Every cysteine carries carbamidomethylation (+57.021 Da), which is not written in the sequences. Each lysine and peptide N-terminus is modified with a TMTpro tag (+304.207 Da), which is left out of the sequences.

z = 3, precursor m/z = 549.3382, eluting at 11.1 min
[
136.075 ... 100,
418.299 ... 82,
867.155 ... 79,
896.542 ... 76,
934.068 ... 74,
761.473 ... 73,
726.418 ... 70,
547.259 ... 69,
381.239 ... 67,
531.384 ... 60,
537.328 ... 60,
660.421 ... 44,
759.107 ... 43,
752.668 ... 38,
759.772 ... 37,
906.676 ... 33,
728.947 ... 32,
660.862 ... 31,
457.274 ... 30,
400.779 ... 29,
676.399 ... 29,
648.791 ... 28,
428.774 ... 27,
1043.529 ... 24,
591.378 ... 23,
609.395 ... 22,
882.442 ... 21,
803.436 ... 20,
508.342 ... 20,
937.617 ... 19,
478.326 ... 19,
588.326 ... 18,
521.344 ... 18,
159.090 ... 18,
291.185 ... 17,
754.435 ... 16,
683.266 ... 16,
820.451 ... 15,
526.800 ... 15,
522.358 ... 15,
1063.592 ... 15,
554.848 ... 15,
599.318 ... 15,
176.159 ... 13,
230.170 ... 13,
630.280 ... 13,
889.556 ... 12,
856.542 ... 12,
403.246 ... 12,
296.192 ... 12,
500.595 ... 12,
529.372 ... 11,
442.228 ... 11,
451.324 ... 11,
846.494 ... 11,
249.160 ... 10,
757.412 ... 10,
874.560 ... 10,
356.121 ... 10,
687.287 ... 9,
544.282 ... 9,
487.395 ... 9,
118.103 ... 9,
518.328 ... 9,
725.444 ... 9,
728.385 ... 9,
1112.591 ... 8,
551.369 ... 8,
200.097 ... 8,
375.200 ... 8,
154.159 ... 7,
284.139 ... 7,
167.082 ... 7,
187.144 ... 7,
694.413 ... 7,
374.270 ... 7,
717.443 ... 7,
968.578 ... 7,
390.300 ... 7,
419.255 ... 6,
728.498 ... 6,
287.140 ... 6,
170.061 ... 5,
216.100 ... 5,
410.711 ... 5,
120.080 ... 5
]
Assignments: 451.324: y1 +K | 609.395: y3 +GT | 418.299: b1 +L | 531.384: b2 +L | 660.421: b3 +E | 761.473: b4 +T | 874.560: b5 +L | 591.378: y3-H2O | 296.192: y3-H2O(2+) | 754.435: y4-H2O | 968.578: y6-H2O | 856.542: b5-H2O | 390.300: a1 | 136.075: imm. Y
Potential peptides:
- LLETLYGTK 0.98
PTMs: only the fixed ones
Precursor mass error: -1.2 ppm
Matched intensity: 25%
Bond coverage: 7 of 8
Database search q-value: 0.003

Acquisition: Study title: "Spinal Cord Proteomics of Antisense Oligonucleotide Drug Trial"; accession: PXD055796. Taxon: Homo sapiens. Conditions of this sample: run type: fraction series; material: spinal cord tissue; extract: high-pH reversed-phase peptide fraction; fraction: 28. Enzymatic digestion was performed using trypsin. Mass spectrometer: Orbitrap Astral. Fragmentation method: HCD.